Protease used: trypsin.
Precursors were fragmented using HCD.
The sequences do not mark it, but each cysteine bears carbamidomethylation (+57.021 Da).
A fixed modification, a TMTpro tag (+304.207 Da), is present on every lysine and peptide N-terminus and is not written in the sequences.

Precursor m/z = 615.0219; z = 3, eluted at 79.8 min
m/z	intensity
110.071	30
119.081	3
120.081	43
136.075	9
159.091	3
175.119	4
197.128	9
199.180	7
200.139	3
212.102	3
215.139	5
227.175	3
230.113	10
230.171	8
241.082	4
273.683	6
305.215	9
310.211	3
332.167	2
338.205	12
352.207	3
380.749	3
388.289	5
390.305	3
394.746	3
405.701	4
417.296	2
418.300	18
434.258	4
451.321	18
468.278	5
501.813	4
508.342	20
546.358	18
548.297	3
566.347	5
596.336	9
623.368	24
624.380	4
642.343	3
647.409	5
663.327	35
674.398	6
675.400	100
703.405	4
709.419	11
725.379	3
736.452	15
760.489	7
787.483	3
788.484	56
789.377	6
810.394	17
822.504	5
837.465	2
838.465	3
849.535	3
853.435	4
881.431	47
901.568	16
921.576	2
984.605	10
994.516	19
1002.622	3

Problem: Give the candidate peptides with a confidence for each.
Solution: ENDFALIIDGK [99%]

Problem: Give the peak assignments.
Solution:
120.081: imm. F
305.215: tag ion
434.258: b1
451.321: y1
508.342: y2
548.297: b2
623.368: y3
663.327: b3
736.452: y4
810.394: b4
849.535: y5
853.435: a5
881.431: b5
994.516: b6

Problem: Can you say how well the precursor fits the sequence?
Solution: Against the calculated m/z of 615.0201, the error is +3.0 ppm.

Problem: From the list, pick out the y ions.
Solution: y1, y2, y3, y4 and y5.